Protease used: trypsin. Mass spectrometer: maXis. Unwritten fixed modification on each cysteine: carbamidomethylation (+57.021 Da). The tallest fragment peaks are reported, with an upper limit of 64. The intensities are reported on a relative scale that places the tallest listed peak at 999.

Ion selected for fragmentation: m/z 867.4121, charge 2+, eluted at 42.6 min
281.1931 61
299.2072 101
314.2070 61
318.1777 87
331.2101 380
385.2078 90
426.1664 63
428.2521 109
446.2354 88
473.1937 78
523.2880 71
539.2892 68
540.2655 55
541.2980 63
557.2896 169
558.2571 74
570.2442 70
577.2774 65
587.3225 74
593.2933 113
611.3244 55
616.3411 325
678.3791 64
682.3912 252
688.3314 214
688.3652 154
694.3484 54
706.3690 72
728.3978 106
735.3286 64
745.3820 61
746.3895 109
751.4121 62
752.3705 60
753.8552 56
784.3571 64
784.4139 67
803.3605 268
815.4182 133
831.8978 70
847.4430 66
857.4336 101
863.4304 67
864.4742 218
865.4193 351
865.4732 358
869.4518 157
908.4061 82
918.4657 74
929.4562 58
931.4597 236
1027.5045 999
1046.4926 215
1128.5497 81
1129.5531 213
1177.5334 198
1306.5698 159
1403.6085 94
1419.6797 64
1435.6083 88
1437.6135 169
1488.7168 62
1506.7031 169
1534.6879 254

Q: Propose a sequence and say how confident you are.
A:
#1 AKVEEMDWEGIDGVR (prob. 0.99)

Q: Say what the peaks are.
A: y3+ 331.21, y4+ 446.24, y6+ 616.34, y7+ 745.38, y8+ 931.46, y9+ 1046.49, y10+ 1177.53, y11+ 1306.57, y12+ 1435.61, y13+ 1534.69, y14++ 831.90, b3+ 299.21, b4+ 428.25, b5+ 557.29, b6+ 688.33, b7+ 803.36, b12+ 1403.61, b3-H2O+ 281.19, b5-H2O+ 539.29, b5-NH3+ 540.27, int(IDGV) 385.21

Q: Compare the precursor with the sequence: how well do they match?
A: Calc. m/z 867.4118, error +0.4 ppm.